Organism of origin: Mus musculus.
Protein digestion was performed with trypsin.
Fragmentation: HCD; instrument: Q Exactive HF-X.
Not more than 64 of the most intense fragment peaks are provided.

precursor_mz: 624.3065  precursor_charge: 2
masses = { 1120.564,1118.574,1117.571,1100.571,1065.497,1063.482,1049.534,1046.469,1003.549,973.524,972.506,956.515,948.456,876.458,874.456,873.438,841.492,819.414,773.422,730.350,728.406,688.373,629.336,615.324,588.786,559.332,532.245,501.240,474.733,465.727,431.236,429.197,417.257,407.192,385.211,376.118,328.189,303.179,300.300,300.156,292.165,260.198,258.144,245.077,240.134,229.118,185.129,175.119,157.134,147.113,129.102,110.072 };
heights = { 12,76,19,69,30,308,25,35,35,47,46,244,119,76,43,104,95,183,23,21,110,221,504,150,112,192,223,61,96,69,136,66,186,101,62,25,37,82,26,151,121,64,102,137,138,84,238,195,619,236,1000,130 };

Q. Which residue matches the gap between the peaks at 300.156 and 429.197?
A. For a gap of 129.041, the match is glutamate (E), with residue mass 129.043.

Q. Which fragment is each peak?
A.
175.119  y1
303.179  y2
431.236  y3
559.332  y4
688.373  y5
819.414  y6
948.456  y7
474.733  y7(2+)
1063.482  y8
532.245  y8(2+)
588.786  y9(2+)
185.129  b2
300.156  b3
429.197  b4
465.727  y7-H2O(2+)
1046.469  y8-NH3
157.134  a2
229.118  int LD
240.134  int EK-H2O
245.077  int DE
258.144  int EK
376.118  int DEM

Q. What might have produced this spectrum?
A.
  ALDEMEKQQR (99%)
Likely also present: YKDLVPDNRK (2+), giving y1 147.113, b2 292.165, b3 407.192, y3 417.257, y5 629.336, y6 728.406, y7 841.492, y8 956.515